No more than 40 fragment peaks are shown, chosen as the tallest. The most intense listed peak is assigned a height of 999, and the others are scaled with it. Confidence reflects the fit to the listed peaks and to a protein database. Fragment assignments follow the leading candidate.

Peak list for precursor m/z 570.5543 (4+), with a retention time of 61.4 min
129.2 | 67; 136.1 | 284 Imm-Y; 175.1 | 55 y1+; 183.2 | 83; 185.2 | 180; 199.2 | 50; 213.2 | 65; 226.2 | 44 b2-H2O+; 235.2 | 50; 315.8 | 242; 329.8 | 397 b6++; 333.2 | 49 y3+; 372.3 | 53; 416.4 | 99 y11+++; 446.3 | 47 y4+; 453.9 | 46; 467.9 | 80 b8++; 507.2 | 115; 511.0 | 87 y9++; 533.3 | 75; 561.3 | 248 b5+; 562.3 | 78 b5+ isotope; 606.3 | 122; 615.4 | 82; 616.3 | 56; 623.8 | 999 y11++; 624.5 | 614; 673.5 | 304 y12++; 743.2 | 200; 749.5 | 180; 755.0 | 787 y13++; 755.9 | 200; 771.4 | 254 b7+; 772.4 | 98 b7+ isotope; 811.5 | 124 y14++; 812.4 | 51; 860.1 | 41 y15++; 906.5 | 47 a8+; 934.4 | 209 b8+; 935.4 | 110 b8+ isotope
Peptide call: SRFGLPIYVPEREASMLASR (probable)
Elemental formula: C101H163N29O29S
Theoretical neutral mass: 2278.1892 Da
Mass error: -0.5 ppm
Intensity explained: 64%
Order not shown by the fragments: S1-L5, P10-E11, R12-M16, A18-S19

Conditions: The proteins underwent trypsin digestion. Mass spectrometer: Orbitrap Fusion. Fragmentation method: HCD. Fragment m/z values are accurate only to about 0.5.